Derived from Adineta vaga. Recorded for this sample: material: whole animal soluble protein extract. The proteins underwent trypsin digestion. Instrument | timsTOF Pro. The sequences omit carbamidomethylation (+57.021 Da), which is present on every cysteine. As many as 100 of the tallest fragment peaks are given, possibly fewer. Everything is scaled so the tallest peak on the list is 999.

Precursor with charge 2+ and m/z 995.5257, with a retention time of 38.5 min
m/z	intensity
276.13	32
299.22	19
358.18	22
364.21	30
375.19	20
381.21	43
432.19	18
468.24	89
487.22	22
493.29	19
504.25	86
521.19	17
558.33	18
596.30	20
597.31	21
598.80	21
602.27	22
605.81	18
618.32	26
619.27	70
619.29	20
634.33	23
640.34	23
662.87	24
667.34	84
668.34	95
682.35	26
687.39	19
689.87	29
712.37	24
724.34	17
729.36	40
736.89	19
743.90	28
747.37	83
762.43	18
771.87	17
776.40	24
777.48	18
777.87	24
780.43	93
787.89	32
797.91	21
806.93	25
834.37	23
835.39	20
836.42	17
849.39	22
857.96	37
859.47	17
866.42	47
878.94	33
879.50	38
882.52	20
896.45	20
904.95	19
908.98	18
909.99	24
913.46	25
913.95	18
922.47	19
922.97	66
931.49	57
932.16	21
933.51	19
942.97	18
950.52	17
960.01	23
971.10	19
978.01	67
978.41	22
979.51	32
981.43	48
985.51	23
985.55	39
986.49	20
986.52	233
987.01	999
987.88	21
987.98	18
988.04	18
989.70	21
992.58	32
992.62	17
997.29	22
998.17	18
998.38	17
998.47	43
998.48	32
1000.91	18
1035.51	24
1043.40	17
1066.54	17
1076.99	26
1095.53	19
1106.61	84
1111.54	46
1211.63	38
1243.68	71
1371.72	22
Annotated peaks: 276.13 (b2), 358.18 (b3-NH3), 381.21 (y3), 468.24 (y4), 487.22 (b4-NH3), 504.25 (b4), 596.30 (y5), 597.31 (b10-NH3++), 605.81 (b10++), 619.27 (b5), 667.34 (y6), 729.36 (b6-H2O), 743.90 (y13++), 747.37 (b6), 762.43 (y7-H2O), 780.43 (y7), 857.96 (y15++), 866.42 (b7-H2O), 879.50 (y8), 913.46 (b16-H2O++), 913.95 (b16-NH3++), 922.47 (b16++), 922.97 (y16-NH3++), 931.49 (y16++), 981.43 (b8-NH3), 986.52 (precursor-H2O++), 987.01 (precursor-NH3++), 992.58 (y9), 998.47 (b8), 1106.61 (y10), 1111.54 (b9), 1243.68 (y11)
Peptide: QFVEDKHNLVLAQSYAK
Assignment confidence: 99%
Mods: none
Calculated monoisotopic mass: 1989.0320 Da
Precursor mass error: +2.4 ppm
Explained intensity: 62%
Observed mass: 1989.037 Da